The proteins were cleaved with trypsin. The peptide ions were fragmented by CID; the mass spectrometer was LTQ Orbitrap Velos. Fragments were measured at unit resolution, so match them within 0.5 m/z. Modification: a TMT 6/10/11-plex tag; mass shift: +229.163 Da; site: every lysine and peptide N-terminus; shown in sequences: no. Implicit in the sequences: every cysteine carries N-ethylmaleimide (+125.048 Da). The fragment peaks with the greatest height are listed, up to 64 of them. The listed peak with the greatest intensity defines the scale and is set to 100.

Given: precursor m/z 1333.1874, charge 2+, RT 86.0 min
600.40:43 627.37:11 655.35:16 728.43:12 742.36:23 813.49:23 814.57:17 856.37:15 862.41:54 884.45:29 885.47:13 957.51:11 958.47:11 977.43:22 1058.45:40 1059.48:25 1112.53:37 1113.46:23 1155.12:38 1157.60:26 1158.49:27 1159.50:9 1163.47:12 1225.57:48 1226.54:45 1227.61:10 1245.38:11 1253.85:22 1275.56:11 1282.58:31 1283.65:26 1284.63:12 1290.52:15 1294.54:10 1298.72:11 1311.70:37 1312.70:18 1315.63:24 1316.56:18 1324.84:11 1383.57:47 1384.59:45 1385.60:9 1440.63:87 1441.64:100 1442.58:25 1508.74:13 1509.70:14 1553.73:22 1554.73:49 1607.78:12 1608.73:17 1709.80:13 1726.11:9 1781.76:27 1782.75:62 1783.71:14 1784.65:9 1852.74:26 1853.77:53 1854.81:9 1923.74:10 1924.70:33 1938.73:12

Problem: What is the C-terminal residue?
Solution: Arginine, symbol R.

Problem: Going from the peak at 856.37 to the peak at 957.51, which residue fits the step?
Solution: The gap comes to 101.14. The residue that fits is threonine (T), residue mass 101.05.

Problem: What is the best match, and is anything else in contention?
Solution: QPSLSAACLGPEVTTQYGGLYR
How sure: 98%

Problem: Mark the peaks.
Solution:
627.37	a4
655.35	b4
728.43	y6
742.36	b5
813.49	b6
856.37	y7
884.45	b7
885.47	b7 iso1
957.51	y8
1058.45	y9
1059.48	y9 iso1
1112.53	b8
1113.46	b8 iso1
1157.60	y10
1225.57	b9
1226.54	b9 iso1
1282.58	b10
1283.65	b10 iso1
1383.57	y12
1384.59	y12 iso1
1440.63	y13
1508.74	b12
1509.70	b12 iso1
1553.73	y14
1607.78	b13
1781.76	y15
1852.74	y16
1923.74	y17

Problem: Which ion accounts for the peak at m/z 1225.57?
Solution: Assignment for m/z 1225.57: b9, i.e. the first 9 residues (QPSLSAACL), charge 1+.